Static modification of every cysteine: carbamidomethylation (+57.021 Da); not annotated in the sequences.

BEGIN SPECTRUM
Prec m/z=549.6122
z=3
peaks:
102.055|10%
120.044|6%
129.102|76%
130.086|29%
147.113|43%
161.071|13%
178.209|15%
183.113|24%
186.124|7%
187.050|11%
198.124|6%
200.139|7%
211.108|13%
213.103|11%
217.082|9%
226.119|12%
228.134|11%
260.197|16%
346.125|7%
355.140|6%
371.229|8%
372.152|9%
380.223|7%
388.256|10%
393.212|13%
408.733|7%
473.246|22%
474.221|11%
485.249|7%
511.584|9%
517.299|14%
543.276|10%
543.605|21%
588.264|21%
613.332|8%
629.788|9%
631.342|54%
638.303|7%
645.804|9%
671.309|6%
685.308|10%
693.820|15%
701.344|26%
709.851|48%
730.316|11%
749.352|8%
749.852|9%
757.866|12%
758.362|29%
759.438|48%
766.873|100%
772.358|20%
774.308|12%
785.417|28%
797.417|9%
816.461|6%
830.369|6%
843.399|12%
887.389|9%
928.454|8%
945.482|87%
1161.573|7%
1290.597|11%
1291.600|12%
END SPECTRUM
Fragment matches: y(1) +K (147.113) | y(2) +I (260.197) | y(3) +Q (388.256) | y(4) +E (517.299) | y(5) +N (631.342) | y(6) +K (759.438) | y(6)++ (380.223) | y(7) +W (945.482) | y(7)++ (473.246) | y(10) +SEE (1290.597) | y(10)++ (645.804) | y(11)++ +K (709.851) | y(12)++ +N (766.873) | b(2) +LN (228.134) | b(6) (701.344) | b(10)++ (629.788) | b(11)++ +Q (693.820) | y(1)-H2O (129.102) | y(1)-NH3 (130.086) | y(3)-NH3 (371.229) | y(3)-NH3++ (186.124) | y(5)-H2O (613.332) | y(7)-NH3 (928.454) | y(12)-H2O++ (757.866) | y(12)-NH3++ (758.362) | b(2)-NH3 (211.108) | b(11)-NH3++ (685.308) | a(2) (200.139) | parent-H2O+++ (543.276) | parent-NH3+++ (543.605) | int(SE) (217.082) | int(SEE) (346.125) | int(NEQ) (372.152) | int(KSEE) (474.221) | Imm-E (102.055) | y(10) 13C (1291.600)
Ranking:
- LNKSEEWKNEQIK at M+1 | 90%
Mods: none
Molecular formula: C72H116N20O24
Calculated mass: 1644.8471 Da
Explained intensity: 73%
Stretches of unproven order: S4-E6

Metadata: Taxonomy: Borreliella burgdorferi. Sample conditions: run type: fraction series; strain: B31-5A4; extract: total proteome, high pH reversed-phase fractionation; fraction: fraction 11.